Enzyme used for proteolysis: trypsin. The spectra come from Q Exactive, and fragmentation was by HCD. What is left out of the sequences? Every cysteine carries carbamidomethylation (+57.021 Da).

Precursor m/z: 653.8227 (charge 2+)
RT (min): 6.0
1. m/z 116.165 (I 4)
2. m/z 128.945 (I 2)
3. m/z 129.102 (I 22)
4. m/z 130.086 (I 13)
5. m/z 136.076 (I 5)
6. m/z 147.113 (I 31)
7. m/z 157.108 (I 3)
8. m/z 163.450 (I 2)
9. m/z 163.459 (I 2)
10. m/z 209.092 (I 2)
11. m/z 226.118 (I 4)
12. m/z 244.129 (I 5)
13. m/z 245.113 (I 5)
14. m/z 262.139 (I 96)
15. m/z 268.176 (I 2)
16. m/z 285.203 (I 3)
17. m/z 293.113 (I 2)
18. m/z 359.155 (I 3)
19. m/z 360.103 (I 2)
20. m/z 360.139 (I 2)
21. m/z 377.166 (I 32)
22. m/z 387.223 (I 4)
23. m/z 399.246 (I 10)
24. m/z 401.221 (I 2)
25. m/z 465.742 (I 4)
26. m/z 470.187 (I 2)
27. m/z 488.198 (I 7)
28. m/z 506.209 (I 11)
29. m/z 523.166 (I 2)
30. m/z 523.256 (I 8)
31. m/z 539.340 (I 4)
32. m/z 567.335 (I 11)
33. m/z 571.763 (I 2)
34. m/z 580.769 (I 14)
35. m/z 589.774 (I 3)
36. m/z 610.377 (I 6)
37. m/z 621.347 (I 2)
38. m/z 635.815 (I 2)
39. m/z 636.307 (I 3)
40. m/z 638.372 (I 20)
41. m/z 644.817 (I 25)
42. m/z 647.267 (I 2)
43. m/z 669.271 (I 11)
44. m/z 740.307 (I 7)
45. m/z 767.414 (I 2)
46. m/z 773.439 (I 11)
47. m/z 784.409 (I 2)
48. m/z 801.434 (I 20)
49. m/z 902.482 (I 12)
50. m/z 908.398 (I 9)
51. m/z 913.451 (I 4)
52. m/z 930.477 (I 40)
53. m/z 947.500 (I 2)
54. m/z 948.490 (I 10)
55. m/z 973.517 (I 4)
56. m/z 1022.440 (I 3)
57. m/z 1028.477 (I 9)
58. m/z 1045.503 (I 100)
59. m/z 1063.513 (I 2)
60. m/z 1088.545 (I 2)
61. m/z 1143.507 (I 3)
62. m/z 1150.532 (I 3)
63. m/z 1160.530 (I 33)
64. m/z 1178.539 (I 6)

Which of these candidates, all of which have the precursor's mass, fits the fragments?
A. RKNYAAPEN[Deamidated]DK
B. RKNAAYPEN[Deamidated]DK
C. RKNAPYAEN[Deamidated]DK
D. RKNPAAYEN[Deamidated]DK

Choose D, RKNPAAYEN[Deamidated]DK. Matched fragment ions of the b and y series: 17 for A, 17 for B, 19 for C and 21 for D.

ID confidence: 99%
Peak identities: 129.102 y1-H2O+, 130.086 y1-NH3+, 136.076 imm Y, 147.113 y1+, 244.129 y2-H2O+, 245.113 y2-NH3+, 262.139 y2+, 268.176 b2-NH3+, 285.203 b2+, 293.113 internal YE, 359.155 y3-H2O+, 360.103 internal EN[Deamidated]D, 360.139 y3-NH3+, 377.166 y3+, 399.246 b3+, 401.221 b7++, 465.742 b8++, 488.198 y4-H2O+, 506.209 y4+, 523.166 internal YEN[Deamidated]D, 523.256 b9++, 539.340 a5+, 567.335 b5+, 571.763 b10-H2O++, 580.769 b10++, 610.377 a6+, 621.347 b6-NH3+, 638.372 b6+, 644.817 parent-H2O++, 647.267 internal PAAYEN[Deamidated], 669.271 y5+, 740.307 y6+, 773.439 a7+, 784.409 b7-NH3+, 801.434 b7+, 902.482 a8+, 908.398 y8+, 913.451 b8-NH3+, 930.477 b8+, 1022.440 y9+, 1028.477 b9-NH3+, 1045.503 b9+, 1143.507 b10-NH3+, 1150.532 y10+, 1160.530 b10+